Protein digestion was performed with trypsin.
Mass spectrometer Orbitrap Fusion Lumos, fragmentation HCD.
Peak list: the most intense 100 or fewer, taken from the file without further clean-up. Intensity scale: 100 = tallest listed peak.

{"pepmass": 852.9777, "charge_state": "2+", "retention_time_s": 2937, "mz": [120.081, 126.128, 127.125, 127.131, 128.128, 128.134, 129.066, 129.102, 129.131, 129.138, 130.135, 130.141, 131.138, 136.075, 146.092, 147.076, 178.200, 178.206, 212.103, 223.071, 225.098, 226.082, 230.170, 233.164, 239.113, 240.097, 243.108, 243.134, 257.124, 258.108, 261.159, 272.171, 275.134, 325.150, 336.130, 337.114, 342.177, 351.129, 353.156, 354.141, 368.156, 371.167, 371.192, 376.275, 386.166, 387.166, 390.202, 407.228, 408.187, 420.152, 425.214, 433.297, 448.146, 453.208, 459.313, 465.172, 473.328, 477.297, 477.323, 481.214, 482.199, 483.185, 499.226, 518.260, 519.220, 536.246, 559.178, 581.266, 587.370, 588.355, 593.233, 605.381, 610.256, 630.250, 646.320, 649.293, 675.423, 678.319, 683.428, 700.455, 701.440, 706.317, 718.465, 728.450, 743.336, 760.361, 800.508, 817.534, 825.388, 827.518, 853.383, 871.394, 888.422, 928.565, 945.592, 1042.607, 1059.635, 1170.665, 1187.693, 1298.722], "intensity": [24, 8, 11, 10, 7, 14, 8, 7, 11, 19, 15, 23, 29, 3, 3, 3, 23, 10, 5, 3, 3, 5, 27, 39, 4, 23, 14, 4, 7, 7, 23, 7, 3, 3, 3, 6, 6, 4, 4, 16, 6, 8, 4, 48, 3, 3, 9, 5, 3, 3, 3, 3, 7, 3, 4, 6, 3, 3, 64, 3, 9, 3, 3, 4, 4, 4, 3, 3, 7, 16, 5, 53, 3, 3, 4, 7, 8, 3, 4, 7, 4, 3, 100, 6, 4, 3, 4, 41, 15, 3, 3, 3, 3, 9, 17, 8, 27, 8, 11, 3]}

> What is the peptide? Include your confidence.
FLEQQNQVLQTK[TMT6plex]
ID confidence: near certain, 99%

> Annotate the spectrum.
- imm(F), 120.081
- tag reporter, 126.128
- tag reporter, 127.125
- tag reporter, 127.131
- tag reporter, 128.128
- tag reporter, 128.134
- tag reporter, 129.131
- tag reporter, 129.138
- tag reporter, 130.135
- tag reporter, 130.141
- tag reporter, 131.138
- intact tag, 230.170
- a2, 233.164
- internal EQ-H2O, 240.097
- internal QN, 243.108
- internal LE, 243.134
- internal QQ, 257.124
- internal EQ, 258.108
- b2, 261.159
- internal NQV, 342.177
- internal EQQ-H2O, 368.156
- internal QQN, 371.167
- internal LEQ, 371.192
- y1, 376.275
- internal EQQ, 386.166
- b3, 390.202
- y2-H2O, 459.313
- y2, 477.323
- internal QQNQ, 499.226
- b4, 518.260
- y3-H2O, 587.370
- y3-NH3, 588.355
- y3, 605.381
- b5, 646.320
- y4-H2O, 700.455
- y4-NH3, 701.440
- y4, 718.465
- b6-NH3, 743.336
- b6, 760.361
- y5-NH3, 800.508
- y5, 817.534
- b7-NH3, 871.394
- b7, 888.422
- y6-NH3, 928.565
- y6, 945.592
- y7-NH3, 1042.607
- y7, 1059.635
- y8-NH3, 1170.665
- y8, 1187.693
- y9-NH3, 1298.722

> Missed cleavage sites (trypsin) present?
No site was missed.

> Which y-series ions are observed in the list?
y1, y2, y3, y4, y5, y6, y7 and y8.